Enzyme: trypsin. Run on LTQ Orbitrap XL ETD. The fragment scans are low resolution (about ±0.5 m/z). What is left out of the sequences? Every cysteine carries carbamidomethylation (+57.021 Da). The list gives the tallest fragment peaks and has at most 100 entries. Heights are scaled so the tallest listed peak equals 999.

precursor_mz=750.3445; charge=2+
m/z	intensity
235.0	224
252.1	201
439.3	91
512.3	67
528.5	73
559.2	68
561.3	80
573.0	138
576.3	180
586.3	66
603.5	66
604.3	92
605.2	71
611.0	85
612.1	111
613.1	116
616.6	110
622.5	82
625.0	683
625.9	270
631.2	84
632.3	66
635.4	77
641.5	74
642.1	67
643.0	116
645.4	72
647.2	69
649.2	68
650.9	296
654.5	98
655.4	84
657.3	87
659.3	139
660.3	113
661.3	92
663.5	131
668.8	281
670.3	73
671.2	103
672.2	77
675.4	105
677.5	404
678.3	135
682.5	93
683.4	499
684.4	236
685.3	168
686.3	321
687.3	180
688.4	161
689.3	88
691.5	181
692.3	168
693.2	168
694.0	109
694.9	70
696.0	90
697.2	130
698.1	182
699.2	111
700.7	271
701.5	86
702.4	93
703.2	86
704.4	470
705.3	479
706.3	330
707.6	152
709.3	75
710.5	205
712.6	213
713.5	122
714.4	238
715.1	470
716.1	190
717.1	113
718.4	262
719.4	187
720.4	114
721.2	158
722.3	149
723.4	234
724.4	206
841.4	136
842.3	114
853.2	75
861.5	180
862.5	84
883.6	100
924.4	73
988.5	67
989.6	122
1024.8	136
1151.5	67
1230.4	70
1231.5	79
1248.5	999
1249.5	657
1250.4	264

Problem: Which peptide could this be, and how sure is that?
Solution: NHPYFHGANWEK
Conf.: high, 99%
Other contenders: none

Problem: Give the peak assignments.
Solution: y4 (576.3), y5 (647.2), y6 (704.4), y7 (841.4), y8 (988.5), y9 (1151.5), y10 (1248.5), y10 2+ (625.0), b2 (252.1), b4 (512.3), b5 (659.3), b7 (853.2), b8 (924.4), b11 2+ (677.5), y4-NH3 (559.2), y10-H2O (1230.4), y10-NH3 (1231.5), b2-NH3 (235.0), b5-NH3 (642.1), a5 (631.2), y10 isotope (1249.5)